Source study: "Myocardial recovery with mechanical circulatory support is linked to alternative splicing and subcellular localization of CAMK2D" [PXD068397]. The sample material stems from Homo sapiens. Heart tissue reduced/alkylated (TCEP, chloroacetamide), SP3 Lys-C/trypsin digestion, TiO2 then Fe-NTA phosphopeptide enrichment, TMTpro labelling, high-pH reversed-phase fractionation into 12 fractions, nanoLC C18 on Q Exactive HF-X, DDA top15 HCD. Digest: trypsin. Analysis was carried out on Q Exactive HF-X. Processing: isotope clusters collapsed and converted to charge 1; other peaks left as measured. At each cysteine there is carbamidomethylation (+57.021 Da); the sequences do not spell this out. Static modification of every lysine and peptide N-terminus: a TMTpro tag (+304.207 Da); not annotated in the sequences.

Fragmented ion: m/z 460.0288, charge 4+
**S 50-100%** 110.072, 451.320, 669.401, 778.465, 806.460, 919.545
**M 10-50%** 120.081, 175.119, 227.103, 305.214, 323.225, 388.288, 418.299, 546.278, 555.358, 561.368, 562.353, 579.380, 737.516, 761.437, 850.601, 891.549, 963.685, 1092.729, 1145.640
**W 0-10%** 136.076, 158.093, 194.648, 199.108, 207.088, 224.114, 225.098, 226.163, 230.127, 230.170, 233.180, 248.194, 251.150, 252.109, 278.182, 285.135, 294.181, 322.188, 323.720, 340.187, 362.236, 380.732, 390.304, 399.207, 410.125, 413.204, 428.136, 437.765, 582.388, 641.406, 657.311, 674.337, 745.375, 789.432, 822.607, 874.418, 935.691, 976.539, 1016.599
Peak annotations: y1 = 175.119; y2 = 322.188; y3 2+ = 230.127; y4 = 546.278; y5 = 674.337; y6 = 745.375; y7 = 874.418; b1 = 737.516; b2 = 850.601; b3 = 963.685; b4 = 1092.729; b5 2+ = 582.388; y1-NH3 = 158.093; y5-NH3 = 657.311; a2 = 822.607; a3 = 935.691; imm. H = 110.072; imm. F = 120.081; intact tag = 305.214
Peptide call: KLLEAQSHFR, 99%
Elemental formula: C71[13C]14H139N19[15N]4O21; Precursor mass error: -0.3 ppm; Share of listed intensity explained: 32%; Bond coverage: 9 of 9; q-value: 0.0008; Order not fixed by the main ion series: none